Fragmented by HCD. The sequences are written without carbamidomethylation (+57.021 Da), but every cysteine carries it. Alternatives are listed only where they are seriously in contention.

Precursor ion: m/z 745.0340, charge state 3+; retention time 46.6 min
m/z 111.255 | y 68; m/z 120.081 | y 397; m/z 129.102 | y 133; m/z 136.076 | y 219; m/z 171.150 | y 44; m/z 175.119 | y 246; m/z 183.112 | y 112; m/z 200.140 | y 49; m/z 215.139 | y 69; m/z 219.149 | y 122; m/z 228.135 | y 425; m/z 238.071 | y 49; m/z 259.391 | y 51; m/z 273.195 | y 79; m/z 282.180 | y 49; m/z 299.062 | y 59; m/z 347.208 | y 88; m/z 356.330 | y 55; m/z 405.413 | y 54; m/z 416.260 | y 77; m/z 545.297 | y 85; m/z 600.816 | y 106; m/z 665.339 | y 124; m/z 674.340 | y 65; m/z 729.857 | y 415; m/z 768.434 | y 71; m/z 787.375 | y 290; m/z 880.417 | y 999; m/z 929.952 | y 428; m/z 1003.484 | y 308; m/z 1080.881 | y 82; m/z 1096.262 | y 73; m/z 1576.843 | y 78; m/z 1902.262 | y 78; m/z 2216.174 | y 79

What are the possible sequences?
AGVFVWDEERIQEEELQR
Probability: 0.99

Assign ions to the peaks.
120.08 is immonium F | 175.12 is y(1) | 200.14 is a(3) | 228.14 is b(3) | 416.26 is y(3) | 545.30 is y(4) | 600.82 is y(9)++ | 665.34 is y(10)++ | 674.34 is y(5) | 729.86 is y(11)++ | 787.38 is y(12)++ | 880.42 is y(13)++ | 929.95 is y(14)++ | 1003.48 is y(15)++